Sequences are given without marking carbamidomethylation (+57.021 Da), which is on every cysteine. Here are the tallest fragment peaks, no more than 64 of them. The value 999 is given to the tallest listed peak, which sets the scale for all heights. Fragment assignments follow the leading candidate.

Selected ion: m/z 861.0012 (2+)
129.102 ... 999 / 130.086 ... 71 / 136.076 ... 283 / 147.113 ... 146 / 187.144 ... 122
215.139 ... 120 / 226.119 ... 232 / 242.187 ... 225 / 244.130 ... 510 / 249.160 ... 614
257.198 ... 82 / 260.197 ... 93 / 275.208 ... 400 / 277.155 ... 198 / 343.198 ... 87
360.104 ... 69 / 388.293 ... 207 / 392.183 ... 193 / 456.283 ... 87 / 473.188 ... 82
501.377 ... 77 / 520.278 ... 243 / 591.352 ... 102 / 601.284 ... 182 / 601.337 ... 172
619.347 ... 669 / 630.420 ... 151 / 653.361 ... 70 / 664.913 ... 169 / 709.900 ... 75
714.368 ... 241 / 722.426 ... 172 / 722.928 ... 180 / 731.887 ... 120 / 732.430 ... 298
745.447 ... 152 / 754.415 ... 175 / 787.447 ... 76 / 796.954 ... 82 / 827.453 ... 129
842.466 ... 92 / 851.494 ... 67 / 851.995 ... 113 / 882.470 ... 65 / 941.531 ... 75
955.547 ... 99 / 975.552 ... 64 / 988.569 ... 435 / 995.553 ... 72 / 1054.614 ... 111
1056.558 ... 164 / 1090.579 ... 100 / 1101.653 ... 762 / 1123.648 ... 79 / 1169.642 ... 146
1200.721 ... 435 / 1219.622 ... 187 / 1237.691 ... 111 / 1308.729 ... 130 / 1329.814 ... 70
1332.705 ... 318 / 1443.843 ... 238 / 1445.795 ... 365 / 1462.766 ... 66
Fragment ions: no assignments
Interpretation: unidentified
Precursor neutral mass: 1719.988 Da

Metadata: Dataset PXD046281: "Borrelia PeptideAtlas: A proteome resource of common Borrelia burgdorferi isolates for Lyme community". The biological source of the sample is Borreliella burgdorferi. Sample conditions: run type: fraction series; strain: B31-5A4; extract: total proteome, high pH reversed-phase fractionation; fraction: fraction 3.